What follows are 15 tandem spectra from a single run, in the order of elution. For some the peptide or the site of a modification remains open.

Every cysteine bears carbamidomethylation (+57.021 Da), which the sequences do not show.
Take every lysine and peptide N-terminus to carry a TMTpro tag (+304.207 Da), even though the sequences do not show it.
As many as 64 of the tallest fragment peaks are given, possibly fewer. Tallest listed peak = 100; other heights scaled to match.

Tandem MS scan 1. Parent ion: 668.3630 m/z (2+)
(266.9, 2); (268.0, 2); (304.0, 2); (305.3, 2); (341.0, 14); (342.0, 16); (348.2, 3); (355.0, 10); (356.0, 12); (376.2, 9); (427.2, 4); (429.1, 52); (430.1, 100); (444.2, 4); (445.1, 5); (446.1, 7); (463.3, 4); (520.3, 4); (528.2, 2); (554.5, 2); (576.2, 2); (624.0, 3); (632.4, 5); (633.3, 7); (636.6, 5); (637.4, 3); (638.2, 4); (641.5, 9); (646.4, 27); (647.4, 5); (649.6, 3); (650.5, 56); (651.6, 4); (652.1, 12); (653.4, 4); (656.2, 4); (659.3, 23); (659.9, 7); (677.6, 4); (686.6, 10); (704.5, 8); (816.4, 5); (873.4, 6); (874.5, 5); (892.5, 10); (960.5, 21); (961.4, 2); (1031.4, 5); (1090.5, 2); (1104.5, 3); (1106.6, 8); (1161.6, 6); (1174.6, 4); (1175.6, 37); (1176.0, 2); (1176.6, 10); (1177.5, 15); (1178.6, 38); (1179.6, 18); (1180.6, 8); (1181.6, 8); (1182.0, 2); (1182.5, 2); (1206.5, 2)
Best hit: ASGPSSTPTAR
Probability correct: 0.99
Also possible: n/a
Backbone bonds with an ion: 7 of 10; Observed mass: 1334.711 Da
Peak assignments:
348.2,a1
376.2,b1
427.2,y4-NH3
444.2,y4
463.3,b2
520.3,b3
632.4,y6
659.3,prec-H2O^2
704.5,b5
816.4,y8
873.4,y9
892.5,b7
960.5,y10
961.4,y10+i
1090.5,b9
1161.6,b10

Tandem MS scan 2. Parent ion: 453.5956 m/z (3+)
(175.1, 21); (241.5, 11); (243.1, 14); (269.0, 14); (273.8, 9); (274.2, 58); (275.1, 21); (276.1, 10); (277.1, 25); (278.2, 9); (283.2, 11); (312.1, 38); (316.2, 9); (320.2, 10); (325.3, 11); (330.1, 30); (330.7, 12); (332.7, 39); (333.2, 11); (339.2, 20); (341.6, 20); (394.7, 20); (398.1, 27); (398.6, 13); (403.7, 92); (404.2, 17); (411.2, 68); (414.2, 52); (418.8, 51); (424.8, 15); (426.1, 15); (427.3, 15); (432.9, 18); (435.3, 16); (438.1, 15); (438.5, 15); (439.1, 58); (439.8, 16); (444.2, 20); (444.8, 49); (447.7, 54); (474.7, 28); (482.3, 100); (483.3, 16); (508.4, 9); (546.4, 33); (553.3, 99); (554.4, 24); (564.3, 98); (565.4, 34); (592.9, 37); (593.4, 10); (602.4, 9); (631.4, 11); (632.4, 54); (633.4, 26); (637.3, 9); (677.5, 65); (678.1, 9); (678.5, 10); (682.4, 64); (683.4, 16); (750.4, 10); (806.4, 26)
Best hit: TGTIEAAVHR
Probability correct: 0.99
Also possible: n/a
Backbone bonds with an ion: 7 of 9; Observed mass: 1357.765 Da
Peak assignments:
175.1,y1
277.1,y5^2
312.1,y2
341.6,y6^2
403.7,b5^2
411.2,y3
435.3,a2
439.1,b6^2
447.7,prec-H2O^3
474.7,b7^2
482.3,y4
483.3,y4+i
546.4,b3-H2O
553.3,y5
554.4,y5+i
564.3,b3
565.4,b3+i
592.9,b9^2
677.5,b4
682.4,y6
683.4,y6+i
806.4,b5

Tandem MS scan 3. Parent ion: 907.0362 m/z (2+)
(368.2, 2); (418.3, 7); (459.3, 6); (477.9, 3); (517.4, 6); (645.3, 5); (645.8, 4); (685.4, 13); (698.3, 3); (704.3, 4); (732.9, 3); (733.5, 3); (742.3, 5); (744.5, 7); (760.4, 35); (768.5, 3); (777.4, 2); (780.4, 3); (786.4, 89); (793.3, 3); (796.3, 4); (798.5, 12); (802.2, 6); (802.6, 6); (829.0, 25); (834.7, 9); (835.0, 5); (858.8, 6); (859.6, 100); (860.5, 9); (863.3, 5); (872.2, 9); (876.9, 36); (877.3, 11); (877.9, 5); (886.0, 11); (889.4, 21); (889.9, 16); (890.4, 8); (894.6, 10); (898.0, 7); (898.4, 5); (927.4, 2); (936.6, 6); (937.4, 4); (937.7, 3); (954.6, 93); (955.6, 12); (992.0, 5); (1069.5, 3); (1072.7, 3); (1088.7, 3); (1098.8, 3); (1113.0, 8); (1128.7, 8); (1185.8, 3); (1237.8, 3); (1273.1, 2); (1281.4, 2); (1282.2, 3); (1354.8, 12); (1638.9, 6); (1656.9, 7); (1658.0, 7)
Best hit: IVQVDIRPENLGR
Probability correct: 0.99
Also possible: n/a
Backbone bonds with an ion: 7 of 12; Observed mass: 1812.058 Da
Peak assignments:
418.3,b1
459.3,y4
477.9,y8^2
517.4,b2
685.4,y6
698.3,y12^2
744.5,b4
859.6,b5
860.5,b5+i
936.6,y8-H2O
937.4,y8-H2O+i
954.6,y8
1128.7,b7
1354.8,b9
1638.9,b12

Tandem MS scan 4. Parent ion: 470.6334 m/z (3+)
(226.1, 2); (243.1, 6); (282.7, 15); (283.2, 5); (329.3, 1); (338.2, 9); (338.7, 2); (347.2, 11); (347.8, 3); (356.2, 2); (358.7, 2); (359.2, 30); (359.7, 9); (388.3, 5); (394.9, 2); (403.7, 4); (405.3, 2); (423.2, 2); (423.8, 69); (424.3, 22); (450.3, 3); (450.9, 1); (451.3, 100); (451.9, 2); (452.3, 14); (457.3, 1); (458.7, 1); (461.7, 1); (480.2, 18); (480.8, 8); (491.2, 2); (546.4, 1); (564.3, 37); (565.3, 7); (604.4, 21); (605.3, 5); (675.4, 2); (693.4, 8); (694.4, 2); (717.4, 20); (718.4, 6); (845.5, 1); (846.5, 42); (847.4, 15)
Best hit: GEILELK
Probability correct: 0.50
Also possible: GELLELK (confidence 0.50)
Leucine and isoleucine cannot be told apart here.
Observed mass: 1408.878 Da
Peak assignments for the leading candidate:
226.1,y1^2
282.7,y2^2
347.2,y3^2
359.2,b4^2
403.7,y4^2
423.8,b5^2
451.3,y1
480.2,b6^2
491.2,b2
564.3,y2
565.3,y2+i
604.4,b3
605.3,b3+i
693.4,y3
694.4,y3+i
717.4,b4
718.4,b4+i
846.5,b5
847.4,b5+i

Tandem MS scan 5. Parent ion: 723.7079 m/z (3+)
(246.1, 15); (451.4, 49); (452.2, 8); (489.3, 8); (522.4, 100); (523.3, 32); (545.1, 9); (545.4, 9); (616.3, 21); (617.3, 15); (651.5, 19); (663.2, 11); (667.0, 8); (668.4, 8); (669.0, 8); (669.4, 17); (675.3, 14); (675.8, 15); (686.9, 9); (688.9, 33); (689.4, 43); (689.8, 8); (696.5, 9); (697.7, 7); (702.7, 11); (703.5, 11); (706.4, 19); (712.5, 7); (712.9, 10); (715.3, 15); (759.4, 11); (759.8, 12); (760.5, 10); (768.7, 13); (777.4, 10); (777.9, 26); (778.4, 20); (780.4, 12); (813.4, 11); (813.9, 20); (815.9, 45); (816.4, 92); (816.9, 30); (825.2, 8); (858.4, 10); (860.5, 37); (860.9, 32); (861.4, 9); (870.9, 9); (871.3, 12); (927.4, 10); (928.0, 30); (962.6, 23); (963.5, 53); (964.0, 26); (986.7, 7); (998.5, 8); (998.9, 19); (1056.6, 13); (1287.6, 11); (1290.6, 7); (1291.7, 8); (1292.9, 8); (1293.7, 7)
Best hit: AISSGDGYEQQLADLAAR
Probability correct: 0.90
Also possible: n/a
Backbone bonds with an ion: 7 of 17; Observed mass: 2168.102 Da
Peak assignments:
246.1,y2
489.3,b2
545.4,y5
616.3,y6
663.2,b4
777.9,b12^2
813.4,b13^2
927.4,b15^2
962.6,b16^2
998.5,b17^2

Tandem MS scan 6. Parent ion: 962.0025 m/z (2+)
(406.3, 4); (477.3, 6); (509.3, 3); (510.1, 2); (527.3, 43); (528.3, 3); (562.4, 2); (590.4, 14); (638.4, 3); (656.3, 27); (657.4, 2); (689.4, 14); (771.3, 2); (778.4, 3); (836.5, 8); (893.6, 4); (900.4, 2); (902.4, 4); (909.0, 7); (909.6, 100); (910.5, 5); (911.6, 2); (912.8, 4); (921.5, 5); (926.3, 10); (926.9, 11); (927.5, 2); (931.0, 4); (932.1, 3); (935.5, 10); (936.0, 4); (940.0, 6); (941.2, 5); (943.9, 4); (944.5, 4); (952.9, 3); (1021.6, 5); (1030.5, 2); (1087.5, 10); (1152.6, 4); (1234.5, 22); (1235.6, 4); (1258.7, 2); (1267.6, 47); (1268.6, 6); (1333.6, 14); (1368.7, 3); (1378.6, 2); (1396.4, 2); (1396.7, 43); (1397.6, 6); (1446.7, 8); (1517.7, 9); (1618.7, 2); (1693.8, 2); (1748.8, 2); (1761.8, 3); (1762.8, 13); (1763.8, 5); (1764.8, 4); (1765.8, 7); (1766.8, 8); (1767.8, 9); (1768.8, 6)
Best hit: TALVFGQMDEPPGTR
Probability correct: 0.99
Also possible: n/a
Backbone bonds with an ion: 11 of 14; Observed mass: 1921.990 Da
Peak assignments:
406.3,b1
477.3,b2
509.3,y5-H2O
527.3,y5
528.3,y5+i
562.4,a3
590.4,b3
638.4,y6-H2O
656.3,y6
657.4,y6+i
689.4,b4
771.3,y7
836.5,b5
893.6,b6
902.4,y8
1021.6,b7
1030.5,y9
1087.5,y10
1152.6,b8
1234.5,y11
1235.6,y11+i
1267.6,b9
1268.6,b9+i
1333.6,y12
1368.7,a10
1378.6,b10-H2O
1396.7,b10
1397.6,b10+i
1446.7,y13
1517.7,y14
1748.8,b14

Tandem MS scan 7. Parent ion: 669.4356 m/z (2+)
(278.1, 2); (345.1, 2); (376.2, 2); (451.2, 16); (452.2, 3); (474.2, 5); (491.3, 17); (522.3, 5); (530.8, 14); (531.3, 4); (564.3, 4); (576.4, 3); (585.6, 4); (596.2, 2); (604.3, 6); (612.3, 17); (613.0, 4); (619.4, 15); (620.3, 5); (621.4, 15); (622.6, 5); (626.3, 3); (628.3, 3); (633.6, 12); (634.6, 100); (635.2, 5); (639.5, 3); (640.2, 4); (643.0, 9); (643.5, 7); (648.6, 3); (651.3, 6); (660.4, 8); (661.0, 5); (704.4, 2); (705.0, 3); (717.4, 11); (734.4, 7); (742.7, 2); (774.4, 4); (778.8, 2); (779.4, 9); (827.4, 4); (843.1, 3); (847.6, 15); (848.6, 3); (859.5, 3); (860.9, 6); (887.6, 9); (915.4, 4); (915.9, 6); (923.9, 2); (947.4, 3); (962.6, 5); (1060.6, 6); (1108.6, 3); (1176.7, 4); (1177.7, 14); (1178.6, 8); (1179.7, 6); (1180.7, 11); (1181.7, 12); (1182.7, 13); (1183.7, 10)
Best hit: ADLLGLK
Probability correct: 0.99
Also possible: n/a
Backbone bonds with an ion: 6 of 6; Observed mass: 1336.857 Da
Peak assignments:
376.2,b1
451.2,y1
452.2,y1+i
491.3,b2
564.3,y2
576.4,a3
621.4,y3
660.4,prec-H2O^2
717.4,b4
734.4,y4
774.4,b5
847.6,y5
848.6,y5+i
859.5,a6
887.6,b6
962.6,y6

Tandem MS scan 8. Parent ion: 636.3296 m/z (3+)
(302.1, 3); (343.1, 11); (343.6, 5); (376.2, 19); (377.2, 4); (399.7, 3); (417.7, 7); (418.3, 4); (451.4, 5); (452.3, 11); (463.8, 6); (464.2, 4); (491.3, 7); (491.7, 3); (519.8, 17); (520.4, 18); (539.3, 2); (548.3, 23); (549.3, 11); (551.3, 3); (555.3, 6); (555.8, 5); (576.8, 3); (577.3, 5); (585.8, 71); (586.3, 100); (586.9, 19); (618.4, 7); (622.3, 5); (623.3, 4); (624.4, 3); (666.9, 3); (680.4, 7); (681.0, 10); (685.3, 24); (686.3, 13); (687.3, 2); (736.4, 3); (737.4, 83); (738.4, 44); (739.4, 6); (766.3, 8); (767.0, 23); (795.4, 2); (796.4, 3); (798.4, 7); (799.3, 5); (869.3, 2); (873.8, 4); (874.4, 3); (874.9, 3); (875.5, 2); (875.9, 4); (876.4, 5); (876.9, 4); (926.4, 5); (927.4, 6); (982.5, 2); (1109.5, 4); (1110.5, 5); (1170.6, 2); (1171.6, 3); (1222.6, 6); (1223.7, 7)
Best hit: FVADPFGALHGDSGGR
Probability correct: 0.99
Also possible: n/a
Backbone bonds with an ion: 11 of 15; Observed mass: 1905.967 Da
Peak assignments:
343.1,y7^2
376.2,y4
377.2,y4+i
399.7,y8^2
452.3,b1
463.8,y10^2
491.3,y5
519.8,b7^2
548.3,y6
549.3,y6+i
551.3,b2
555.3,b8^2
585.8,y12^2
622.3,b3
680.4,b10^2
685.3,y7
686.3,y7+i
737.4,b4
738.4,b4+i
766.3,b12^2
798.4,y8
926.4,y10
1109.5,b8
1170.6,y12
1222.6,b9

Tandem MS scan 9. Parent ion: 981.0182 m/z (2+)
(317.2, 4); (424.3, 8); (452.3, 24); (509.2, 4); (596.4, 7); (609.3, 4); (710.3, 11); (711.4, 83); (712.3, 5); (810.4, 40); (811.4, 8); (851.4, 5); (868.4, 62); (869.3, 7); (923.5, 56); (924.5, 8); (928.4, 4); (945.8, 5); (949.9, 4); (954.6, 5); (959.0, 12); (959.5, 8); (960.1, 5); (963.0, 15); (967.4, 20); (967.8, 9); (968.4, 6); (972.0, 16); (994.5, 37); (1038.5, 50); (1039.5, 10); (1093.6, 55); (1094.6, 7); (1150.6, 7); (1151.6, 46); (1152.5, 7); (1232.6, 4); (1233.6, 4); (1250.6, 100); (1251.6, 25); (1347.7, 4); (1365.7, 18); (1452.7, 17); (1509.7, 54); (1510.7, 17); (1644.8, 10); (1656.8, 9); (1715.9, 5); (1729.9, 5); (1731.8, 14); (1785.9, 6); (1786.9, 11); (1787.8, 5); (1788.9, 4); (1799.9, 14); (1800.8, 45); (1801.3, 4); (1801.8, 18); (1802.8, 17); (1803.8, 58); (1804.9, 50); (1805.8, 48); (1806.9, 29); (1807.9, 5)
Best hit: FGSDVLAVGTTYEAAR
Probability correct: 0.99
Also possible: n/a
Backbone bonds with an ion: 14 of 15; Observed mass: 1960.022 Da
Peak assignments:
317.2,y3
424.3,a1
452.3,b1
509.2,b2
596.4,b3
609.3,y5
710.3,y6
711.4,b4
712.3,b4+i
810.4,b5
811.4,y7
851.4,y8-NH3
868.4,y8
869.3,y8+i
923.5,b6
924.5,b6+i
967.4,y9
972.0,prec-H2O^2
994.5,b7
1038.5,y10
1039.5,y10+i
1093.6,b8
1094.6,b8+i
1150.6,b9
1151.6,y11
1152.5,y11+i
1232.6,y12-H2O
1250.6,y12
1347.7,y13-H2O
1365.7,y13
1452.7,y14
1509.7,y15
1510.7,y15+i
1644.8,b13
1715.9,b14
1786.9,b15
1787.8,b15+i

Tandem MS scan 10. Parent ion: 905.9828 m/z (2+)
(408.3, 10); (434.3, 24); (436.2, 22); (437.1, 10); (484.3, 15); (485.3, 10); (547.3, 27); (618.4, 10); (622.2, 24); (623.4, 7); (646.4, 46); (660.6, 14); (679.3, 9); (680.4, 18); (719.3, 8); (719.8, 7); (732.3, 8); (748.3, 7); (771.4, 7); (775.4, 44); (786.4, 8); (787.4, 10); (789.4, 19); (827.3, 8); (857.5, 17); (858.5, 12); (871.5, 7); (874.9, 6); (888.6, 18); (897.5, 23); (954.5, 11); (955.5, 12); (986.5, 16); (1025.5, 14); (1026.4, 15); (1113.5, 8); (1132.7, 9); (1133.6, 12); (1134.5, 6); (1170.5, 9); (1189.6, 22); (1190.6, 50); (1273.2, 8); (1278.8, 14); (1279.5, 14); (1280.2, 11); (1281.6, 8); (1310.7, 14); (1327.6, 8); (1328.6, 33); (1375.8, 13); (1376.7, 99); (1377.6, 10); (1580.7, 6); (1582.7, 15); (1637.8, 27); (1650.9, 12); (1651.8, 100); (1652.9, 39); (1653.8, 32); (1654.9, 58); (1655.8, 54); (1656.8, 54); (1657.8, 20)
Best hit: MWGFQASGSAPIVR
Probability correct: 0.90
Also possible: n/a
Backbone bonds with an ion: 6 of 13; Observed mass: 1809.951 Da
Peak assignments:
408.3,a1
436.2,b1
484.3,y4
622.2,b2
679.3,b3
786.4,y8
857.5,y9
954.5,b5
1025.5,b6
1132.7,y11
1189.6,y12
1327.6,b10
1375.8,y13

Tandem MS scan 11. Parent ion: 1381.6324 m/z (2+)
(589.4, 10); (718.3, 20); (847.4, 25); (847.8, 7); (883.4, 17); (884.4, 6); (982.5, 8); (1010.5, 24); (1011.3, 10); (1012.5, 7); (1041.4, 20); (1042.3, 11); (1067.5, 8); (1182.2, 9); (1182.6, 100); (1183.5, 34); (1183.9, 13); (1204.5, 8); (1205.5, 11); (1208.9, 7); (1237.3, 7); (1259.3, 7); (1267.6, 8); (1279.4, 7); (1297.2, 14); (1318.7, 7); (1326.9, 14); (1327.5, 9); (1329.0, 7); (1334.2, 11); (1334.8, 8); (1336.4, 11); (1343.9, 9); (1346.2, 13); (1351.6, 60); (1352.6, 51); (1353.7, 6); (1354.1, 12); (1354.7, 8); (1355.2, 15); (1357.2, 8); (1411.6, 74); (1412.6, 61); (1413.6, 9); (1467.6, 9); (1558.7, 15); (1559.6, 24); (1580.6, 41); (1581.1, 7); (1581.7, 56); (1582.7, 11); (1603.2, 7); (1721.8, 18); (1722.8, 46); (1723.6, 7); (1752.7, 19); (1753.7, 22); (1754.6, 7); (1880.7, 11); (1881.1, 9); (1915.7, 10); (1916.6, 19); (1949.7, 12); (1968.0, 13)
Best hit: VGQEEYGDNDFYGTSYFVDPR
Probability correct: 0.99
Also possible: n/a
Backbone bonds with an ion: 10 of 20; Observed mass: 2761.250 Da
Peak assignments:
589.4,b3
718.3,b4
847.4,b5
883.4,y7
884.4,y7+i
982.5,a6
1010.5,b6
1011.3,b6+i
1041.4,y9
1042.3,y9+i
1067.5,b7
1182.6,b8
1183.5,b8+i
1204.5,y10
1279.4,b9-NH3
1351.6,y11
1352.6,y11+i
1411.6,b10
1412.6,b10+i
1558.7,b11
1580.6,y13
1721.8,b12
1752.7,y15
1753.7,y15+i
1915.7,y16

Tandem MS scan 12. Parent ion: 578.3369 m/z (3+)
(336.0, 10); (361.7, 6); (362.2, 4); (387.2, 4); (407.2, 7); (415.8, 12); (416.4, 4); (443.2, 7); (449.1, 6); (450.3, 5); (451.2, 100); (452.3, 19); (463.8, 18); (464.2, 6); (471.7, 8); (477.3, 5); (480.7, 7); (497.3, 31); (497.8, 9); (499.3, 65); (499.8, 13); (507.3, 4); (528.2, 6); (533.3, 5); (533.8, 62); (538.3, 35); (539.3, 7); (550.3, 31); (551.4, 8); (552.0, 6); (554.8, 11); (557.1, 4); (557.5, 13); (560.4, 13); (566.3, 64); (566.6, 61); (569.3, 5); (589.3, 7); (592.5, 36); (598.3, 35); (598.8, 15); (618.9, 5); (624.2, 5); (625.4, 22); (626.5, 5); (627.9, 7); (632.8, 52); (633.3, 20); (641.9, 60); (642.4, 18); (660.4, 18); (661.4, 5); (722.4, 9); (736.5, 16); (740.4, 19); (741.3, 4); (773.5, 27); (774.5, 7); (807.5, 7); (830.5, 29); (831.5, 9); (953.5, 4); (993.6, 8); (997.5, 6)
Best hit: ILEIGYDSSK
Probability correct: 0.99
Also possible: n/a
Backbone bonds with an ion: 7 of 9; Observed mass: 1731.989 Da
Peak assignments:
415.8,b5^2
451.2,y1
480.7,y6^2
497.3,b6^2
538.3,y2
539.3,y2+i
554.8,b7^2
589.3,b8-H2O^2
598.3,b8^2
625.4,y3
626.5,y3+i
632.8,b9-H2O^2
641.9,b9^2
660.4,b3
661.4,b3+i
722.4,y4-H2O
740.4,y4
741.3,y4+i
773.5,b4
774.5,b4+i
830.5,b5
831.5,b5+i
993.6,b6

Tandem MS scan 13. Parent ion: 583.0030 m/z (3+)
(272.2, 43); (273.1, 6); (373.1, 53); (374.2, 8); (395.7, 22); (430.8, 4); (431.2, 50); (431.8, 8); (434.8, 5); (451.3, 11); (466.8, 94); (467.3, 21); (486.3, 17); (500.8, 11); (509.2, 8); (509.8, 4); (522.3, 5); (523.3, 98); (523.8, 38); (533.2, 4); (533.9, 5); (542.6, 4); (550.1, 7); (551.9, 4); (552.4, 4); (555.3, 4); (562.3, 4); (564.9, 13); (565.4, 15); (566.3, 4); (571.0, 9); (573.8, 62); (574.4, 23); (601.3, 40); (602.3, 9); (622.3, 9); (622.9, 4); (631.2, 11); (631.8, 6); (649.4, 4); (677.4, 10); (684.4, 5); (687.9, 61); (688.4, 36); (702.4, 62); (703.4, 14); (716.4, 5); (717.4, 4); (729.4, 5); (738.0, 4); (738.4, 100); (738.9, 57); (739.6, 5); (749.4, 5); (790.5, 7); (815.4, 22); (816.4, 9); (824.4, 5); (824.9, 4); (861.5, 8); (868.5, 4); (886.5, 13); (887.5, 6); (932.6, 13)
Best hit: SVADLAAITDITPR
Probability correct: 0.99
Also possible: n/a
Backbone bonds with an ion: 10 of 13; Observed mass: 1745.987 Da
Peak assignments:
272.2,y2
373.1,y3
374.2,y3+i
395.7,b5^2
466.8,b7^2
486.3,y4
523.3,b8^2
562.3,b3
564.9,b9-H2O^2
573.8,b9^2
601.3,y5
602.3,y5+i
622.3,b10-H2O^2
631.2,b10^2
677.4,b4
684.4,y6-H2O
687.9,b11^2
702.4,y6
703.4,y6+i
738.4,b12^2
790.5,b5
815.4,y7
816.4,y7+i
861.5,b6
886.5,y8
887.5,y8+i
932.6,b7

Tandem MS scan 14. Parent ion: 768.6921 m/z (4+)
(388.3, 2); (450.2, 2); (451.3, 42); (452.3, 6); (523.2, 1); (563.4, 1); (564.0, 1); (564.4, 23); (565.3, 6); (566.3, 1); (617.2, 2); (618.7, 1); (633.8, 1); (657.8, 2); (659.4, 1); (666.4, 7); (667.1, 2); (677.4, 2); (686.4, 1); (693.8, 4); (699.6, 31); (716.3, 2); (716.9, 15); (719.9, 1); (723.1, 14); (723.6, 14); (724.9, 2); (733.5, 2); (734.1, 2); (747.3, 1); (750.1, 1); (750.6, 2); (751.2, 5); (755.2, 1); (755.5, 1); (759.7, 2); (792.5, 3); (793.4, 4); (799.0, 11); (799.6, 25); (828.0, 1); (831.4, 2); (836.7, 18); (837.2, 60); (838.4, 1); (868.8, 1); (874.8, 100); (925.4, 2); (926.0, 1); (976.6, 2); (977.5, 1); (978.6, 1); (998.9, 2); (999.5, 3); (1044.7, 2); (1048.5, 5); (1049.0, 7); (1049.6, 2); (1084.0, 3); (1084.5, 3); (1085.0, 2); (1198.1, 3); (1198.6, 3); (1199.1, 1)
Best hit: IVDDPEASGNDKFVALDLLK
Probability correct: 0.90
Also possible: n/a
Backbone bonds with an ion: 7 of 19; Observed mass: 3070.739 Da
Peak assignments:
451.3,y1
452.3,y1+i
564.4,y2
565.3,y2+i
677.4,y3
792.5,y4
998.9,b13^2
1048.5,b14^2
1084.0,b15^2
1198.1,b17^2

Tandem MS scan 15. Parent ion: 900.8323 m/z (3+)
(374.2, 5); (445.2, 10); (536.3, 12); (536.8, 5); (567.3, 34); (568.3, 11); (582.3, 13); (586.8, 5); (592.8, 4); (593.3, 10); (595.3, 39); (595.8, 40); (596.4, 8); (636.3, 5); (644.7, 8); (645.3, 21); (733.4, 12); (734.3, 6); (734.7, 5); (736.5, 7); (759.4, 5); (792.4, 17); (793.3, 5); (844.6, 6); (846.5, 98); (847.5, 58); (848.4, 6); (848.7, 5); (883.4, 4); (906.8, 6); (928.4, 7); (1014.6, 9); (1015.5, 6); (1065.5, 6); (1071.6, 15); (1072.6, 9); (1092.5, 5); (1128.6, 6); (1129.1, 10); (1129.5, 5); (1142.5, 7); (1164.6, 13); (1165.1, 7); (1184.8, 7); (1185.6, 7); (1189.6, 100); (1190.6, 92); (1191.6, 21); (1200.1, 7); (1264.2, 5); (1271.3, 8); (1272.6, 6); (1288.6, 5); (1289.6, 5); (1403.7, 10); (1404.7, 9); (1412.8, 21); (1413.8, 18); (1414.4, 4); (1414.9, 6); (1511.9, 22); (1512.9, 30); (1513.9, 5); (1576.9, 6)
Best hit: LWEIPAGLLDVPGENPLHAAQR
Probability correct: 0.99
Also possible: n/a
Backbone bonds with an ion: 13 of 21; Observed mass: 2699.475 Da
Peak assignments:
374.2,y3
445.2,y4
536.3,b7^2
582.3,y5
595.3,y11^2
645.3,y12^2
733.4,b3
734.3,b3+i
759.4,y14^2
792.4,y7
793.3,y7+i
846.5,b4
847.5,b4+i
1014.6,b6
1015.5,b6+i
1071.6,b7
1072.6,b7+i
1092.5,y10
1129.1,b18^2
1164.6,b19^2
1184.8,b8
1189.6,y11
1190.6,y11+i
1288.6,y12
1403.7,y13
1404.7,y13+i
1412.8,b10
1413.8,b10+i
1511.9,b11

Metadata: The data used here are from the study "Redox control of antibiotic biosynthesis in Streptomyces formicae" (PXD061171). The biological material was derived from Streptomyces formicae. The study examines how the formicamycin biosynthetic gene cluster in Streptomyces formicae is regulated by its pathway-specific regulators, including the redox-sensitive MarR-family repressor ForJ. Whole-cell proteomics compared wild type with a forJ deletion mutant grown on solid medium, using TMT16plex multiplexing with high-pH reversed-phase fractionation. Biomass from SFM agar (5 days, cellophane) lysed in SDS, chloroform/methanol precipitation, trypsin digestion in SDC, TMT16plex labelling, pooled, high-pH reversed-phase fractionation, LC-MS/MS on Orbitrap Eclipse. Sample conditions: material: whole-cell biomass; medium: SFM agar; time: 5 days growth. Digestion: trypsin. Instrument: Orbitrap Eclipse, CID. Fragment tolerance: 0.5 m/z.